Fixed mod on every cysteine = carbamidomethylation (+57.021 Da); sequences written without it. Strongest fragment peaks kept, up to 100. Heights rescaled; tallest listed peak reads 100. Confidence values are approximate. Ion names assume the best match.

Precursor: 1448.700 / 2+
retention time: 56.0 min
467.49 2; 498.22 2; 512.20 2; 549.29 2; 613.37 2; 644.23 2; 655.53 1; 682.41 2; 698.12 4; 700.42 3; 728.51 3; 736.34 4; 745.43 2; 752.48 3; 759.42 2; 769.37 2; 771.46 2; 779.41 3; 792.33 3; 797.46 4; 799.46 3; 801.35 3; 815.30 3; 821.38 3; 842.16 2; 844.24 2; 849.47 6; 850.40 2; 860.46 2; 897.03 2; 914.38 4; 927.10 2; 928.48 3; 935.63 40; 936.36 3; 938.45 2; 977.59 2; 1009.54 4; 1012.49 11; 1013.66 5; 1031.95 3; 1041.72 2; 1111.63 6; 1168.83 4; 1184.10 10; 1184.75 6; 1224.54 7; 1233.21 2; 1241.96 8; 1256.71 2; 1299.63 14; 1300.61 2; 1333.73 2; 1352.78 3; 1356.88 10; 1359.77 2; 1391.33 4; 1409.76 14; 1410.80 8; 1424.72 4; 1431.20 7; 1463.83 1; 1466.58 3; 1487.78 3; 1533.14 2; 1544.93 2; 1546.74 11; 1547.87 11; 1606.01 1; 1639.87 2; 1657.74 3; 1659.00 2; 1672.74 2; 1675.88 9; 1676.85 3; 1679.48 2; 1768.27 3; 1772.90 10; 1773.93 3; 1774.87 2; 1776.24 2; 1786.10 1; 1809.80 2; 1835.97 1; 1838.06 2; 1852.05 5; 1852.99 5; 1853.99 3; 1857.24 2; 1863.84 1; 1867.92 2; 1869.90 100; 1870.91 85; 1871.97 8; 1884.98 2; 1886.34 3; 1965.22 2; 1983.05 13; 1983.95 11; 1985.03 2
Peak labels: 736.34 [y6] | 849.47 [y7] | 1012.49 [y8] | 1111.63 [y9] | 1224.54 [y10] | 1352.78 [y11] | 1409.76 [y12] | 1546.74 [y13] | 1675.88 [y14] | 1772.90 [y15] | 1869.90 [y16] | 935.63 [y16^2+] | 1983.05 [y17] | 1184.10 [y21^2+] | 1241.96 [y22^2+] | 1356.88 [y24^2+] | 700.42 [b7] | 815.30 [b8] | 914.38 [b9] | 1487.78 [b14] | 1672.74 [b16] | 1884.98 [b18] | 1657.74 [y14-H2O] | 1852.05 [y16-H2O] | 512.20 [b5-H2O] | 682.41 [b7-H2O] | 797.46 [b8-H2O] | 1009.54 [b10-H2O] | 850.40 [y7 13C] | 1013.66 [y8 13C] | 1410.80 [y12 13C] | 1547.87 [y13 13C] | 1676.85 [y14 13C] | 1773.93 [y15 13C] | 1870.91 [y16 13C] | 1983.95 [y17 13C]
Best candidate: LADDDVADVLPPEHGQLVYLSEDETR
Chance of being right: 0.99
Chemical formula: C125H194N32O47
Calculated monoisotopic mass: 2895.3774 Da
Explained intensity: 71%
Bond coverage: 17 of 25
Taxon: Trypanosoma brucei
Measured neutral mass: 2895.385 Da

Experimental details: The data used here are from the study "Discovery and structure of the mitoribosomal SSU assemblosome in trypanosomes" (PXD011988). This sample is of Trypanosoma brucei brucei TREU927 origin. Affinity-purified small subunit assembly intermediate of the Trypanosoma brucei mitochondrial ribosome was analysed by LC-MS/MS to inventory mitoribosomal proteins and maturation factors. The inventory supported a cryo-EM structure. No comparison groups are designed. Recorded for this sample: strain: TREU927; material: affinity-purified mitoribosomal small subunit assembly intermediate. enzyme=trypsin. The spectra were recorded on LTQ Orbitrap Elite. MS2 resolution: low (0.5 m/z tolerance).